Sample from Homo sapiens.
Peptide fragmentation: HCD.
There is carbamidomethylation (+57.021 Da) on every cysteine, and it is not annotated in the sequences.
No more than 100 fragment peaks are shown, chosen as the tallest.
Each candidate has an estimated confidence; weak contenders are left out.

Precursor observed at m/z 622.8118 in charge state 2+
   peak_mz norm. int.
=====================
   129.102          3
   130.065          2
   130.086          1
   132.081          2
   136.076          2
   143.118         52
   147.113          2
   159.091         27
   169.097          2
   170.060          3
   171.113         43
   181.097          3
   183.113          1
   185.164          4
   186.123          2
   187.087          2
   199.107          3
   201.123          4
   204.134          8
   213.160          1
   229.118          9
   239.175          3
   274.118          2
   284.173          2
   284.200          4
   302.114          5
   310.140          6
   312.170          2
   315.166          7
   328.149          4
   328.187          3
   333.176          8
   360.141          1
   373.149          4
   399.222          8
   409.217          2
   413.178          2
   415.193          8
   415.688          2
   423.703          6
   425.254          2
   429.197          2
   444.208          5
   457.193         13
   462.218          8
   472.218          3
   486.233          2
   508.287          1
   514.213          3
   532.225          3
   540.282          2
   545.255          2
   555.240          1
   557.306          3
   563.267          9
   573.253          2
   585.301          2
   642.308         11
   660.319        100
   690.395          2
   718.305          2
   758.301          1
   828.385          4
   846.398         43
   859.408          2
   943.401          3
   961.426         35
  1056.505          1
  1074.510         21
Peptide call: AVIDWPTEEGK (prob. 99%)
Mass error: +0.5 ppm
Matched intensity: 89%
Bonds covered: 9 of 10
Protein match: Retinoid-inducible serine carboxypeptidase (SCPEP1, Q9HB40)
Protein's organism: Homo sapiens
Order not shown by the fragments: A1-V2
Fragment ions:
- 129.102: y1-H2O
- 130.086: y1-NH3
- 143.118: a2
- 147.113: y1
- 159.091: W immonium
- 171.113: b2
- 181.097: PT-H2O internal
- 185.164: VI-CO internal
- 186.123: y2-H2O
- 199.107: PT internal
- 201.123: ID-CO internal
- 204.134: y2
- 213.160: VI internal
- 229.118: ID internal
- 274.118: DW-CO internal
- 284.200: b3
- 302.114: DW internal
- 310.140: PTE-H2O internal
- 315.166: y3-H2O
- 328.149: PTE internal
- 328.187: VID internal
- 333.176: y3
- 360.141: TEE internal
- 399.222: b4
- 415.193: y7-NH3(2+)
- 423.703: y7(2+)
- 444.208: y4-H2O
- 457.193: PTEE internal
- 462.218: y4
- 514.213: PTEEG internal
- 545.255: y5-H2O
- 557.306: a5
- 563.267: y5
- 585.301: b5
- 642.308: y6-H2O
- 660.319: y6
- 828.385: y7-H2O
- 846.398: y7
- 961.426: y8
- 1056.505: y9-H2O
- 1074.510: y9